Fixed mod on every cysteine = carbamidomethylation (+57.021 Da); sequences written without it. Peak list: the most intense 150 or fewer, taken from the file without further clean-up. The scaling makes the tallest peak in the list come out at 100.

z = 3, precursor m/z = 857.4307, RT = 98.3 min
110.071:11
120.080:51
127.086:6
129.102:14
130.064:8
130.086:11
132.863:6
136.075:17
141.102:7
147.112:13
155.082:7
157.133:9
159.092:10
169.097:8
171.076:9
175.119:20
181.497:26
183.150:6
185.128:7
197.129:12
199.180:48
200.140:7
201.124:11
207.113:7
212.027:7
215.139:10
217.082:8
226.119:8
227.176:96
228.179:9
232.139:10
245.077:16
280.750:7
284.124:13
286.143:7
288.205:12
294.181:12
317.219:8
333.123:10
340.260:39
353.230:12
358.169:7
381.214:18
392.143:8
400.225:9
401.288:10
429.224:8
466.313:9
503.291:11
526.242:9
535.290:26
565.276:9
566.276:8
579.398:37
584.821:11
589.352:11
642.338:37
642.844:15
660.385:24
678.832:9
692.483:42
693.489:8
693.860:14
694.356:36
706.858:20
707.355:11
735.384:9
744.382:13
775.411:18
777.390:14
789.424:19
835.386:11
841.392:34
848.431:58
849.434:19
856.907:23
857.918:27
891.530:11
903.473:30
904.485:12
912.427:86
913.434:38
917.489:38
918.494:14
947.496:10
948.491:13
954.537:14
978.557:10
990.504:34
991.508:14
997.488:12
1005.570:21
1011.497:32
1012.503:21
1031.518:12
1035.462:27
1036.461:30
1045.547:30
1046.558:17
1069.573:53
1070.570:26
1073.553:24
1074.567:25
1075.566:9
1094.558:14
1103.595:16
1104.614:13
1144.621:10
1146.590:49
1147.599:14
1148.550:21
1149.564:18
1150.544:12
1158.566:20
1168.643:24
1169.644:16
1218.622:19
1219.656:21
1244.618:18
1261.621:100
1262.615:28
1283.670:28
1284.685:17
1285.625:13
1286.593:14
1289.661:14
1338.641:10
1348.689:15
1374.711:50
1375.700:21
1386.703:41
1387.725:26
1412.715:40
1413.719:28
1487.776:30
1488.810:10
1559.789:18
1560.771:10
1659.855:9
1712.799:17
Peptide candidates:
* RPVLLLM[Oxidation]DDVDEFVAM[Oxidation]NAQSFK, 99%
Modifications: oxidation on M7 and oxidation on M16 | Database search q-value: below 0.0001 | Protein match: Heat shock protein 75, putative (TGME49_292920, A0A125YFW3) | Location: 611-632 | Organism: Toxoplasma gondii | Observed mass: 2569.270 Da | Stretches of unproven order: R1-V3, M7-D8, N17-Q19
Fragment assignments: 120.080 -> imm(F), 129.102 -> y1-18, 130.086 -> y1-17, 147.112 -> y1, 294.181 -> y2, 333.123 -> int AM[Oxidation]N, 340.260 -> int LLL, 353.230 -> b3, 381.214 -> y3, 466.313 -> b4, 535.290 -> b9^2, 579.398 -> b5, 584.821 -> b10^2, 642.338 -> b11^2, 642.844 -> b11^2 iso1, 692.483 -> b6, 693.489 -> b6 iso1, 694.356 -> y6, 706.858 -> b12^2, 707.355 -> b12^2 iso1, 777.390 -> y7-64, 841.392 -> y7, 848.431 -> y8-64, 849.434 -> y8-64 iso1, 912.427 -> y8, 913.434 -> y8 iso1, 947.496 -> y9-64, 954.537 -> b8, 1005.570 -> b9-64, 1011.497 -> y9, 1012.503 -> y9 iso1, 1069.573 -> b9, 1070.570 -> b9 iso1, 1094.558 -> y10-64, 1150.544 -> y20-17^2, 1158.566 -> y10, 1168.643 -> b10, 1169.644 -> b10 iso1, 1283.670 -> b11, 1338.641 -> y12-64, 1412.715 -> b12, 1413.719 -> b12 iso1, 1559.789 -> b13
Probable co-eluting peptide: LLTPADLSGAGLLMEGR [z=2] - 175.119 -> y1, 227.176 -> b2, 232.139 -> y2, 775.411 -> y7, 903.473 -> y9, 990.504 -> y10, 1103.595 -> y11, 1218.622 -> y12, 1289.661 -> y13, 1386.703 -> y14

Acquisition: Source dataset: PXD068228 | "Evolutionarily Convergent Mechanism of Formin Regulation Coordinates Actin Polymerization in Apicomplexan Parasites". Organism(s): Toxoplasma gondii ME49. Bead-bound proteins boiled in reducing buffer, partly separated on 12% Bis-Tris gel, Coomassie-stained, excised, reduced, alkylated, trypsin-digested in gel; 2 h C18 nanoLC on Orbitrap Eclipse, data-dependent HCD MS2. Sample details: strain: ME49; extract: in-gel tryptic digest. The sample was digested using trypsin. Spectra from Orbitrap Eclipse.